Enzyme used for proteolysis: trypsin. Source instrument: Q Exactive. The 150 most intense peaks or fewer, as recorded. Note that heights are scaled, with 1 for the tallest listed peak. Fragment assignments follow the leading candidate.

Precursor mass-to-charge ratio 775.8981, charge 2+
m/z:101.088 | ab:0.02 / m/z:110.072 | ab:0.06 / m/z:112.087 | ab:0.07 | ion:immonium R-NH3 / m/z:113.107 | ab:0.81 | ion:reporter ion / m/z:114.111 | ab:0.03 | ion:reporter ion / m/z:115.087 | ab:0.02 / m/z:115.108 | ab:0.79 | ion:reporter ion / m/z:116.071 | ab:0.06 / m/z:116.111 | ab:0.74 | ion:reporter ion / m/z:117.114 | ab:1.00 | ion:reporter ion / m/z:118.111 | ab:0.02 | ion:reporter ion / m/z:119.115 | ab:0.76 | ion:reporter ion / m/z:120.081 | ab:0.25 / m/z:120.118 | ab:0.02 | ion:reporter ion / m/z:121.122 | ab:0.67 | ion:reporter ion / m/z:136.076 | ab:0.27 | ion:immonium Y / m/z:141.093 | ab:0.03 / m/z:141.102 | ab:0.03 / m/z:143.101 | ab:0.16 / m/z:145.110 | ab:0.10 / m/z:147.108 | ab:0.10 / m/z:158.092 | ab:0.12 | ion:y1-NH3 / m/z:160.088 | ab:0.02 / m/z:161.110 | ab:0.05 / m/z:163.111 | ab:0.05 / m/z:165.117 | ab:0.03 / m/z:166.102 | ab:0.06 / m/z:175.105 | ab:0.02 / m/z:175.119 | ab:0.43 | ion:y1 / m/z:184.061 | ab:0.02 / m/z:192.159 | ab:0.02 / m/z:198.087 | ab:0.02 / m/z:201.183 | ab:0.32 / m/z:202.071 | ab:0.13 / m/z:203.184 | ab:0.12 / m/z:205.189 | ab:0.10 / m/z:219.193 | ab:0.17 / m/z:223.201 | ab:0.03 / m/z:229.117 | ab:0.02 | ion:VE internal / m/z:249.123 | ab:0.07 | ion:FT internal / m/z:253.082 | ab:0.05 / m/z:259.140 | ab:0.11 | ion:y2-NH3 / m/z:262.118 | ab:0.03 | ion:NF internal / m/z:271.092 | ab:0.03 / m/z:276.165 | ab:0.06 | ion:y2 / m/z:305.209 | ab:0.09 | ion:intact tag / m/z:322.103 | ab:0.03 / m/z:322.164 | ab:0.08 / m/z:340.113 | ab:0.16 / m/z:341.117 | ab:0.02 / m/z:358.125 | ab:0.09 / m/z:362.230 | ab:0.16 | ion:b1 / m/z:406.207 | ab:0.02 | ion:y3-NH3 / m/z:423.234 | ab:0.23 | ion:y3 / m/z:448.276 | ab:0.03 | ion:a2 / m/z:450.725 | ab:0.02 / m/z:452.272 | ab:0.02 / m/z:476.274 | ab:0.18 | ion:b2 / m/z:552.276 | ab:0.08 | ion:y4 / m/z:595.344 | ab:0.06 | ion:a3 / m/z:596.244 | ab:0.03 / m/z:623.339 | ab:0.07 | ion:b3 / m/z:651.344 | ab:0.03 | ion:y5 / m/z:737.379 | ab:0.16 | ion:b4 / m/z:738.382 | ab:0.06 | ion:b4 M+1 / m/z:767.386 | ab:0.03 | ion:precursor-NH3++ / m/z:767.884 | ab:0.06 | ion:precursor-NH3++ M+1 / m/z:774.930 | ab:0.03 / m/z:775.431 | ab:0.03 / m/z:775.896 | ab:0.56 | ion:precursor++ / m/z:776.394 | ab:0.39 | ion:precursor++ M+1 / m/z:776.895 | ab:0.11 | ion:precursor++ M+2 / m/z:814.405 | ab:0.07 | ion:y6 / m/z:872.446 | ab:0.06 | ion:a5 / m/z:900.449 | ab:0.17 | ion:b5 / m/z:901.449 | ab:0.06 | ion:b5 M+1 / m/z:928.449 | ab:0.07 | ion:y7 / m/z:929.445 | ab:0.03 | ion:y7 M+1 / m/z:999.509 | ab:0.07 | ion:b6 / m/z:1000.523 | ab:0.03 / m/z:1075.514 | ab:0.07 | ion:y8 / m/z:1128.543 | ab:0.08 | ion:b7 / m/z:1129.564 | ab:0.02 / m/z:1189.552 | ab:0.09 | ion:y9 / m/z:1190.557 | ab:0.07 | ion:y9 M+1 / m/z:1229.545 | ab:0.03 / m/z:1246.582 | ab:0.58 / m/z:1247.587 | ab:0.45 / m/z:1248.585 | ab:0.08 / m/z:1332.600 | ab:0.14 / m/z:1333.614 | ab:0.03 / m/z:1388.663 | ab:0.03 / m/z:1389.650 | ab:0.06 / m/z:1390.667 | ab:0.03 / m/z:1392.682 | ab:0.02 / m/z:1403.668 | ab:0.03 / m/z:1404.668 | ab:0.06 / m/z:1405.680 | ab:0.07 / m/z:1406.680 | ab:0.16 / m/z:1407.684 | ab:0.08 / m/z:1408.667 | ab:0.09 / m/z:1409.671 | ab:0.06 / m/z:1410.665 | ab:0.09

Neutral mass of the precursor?
1549.782 Da = 2 × (m/z − 1.00728).

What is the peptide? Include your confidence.
[+304.2054]-GNFNYVEFTR 0.99

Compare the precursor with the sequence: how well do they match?
Calculated m/z 775.8989 implies an error of -1.0 ppm.

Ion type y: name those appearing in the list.
y1, y2, y3, y4, y5, y6, y7, y8 and y9.

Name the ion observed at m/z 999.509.
At m/z 999.509: b6, corresponding to the first 6 residues (GNFNYV), charge 1+.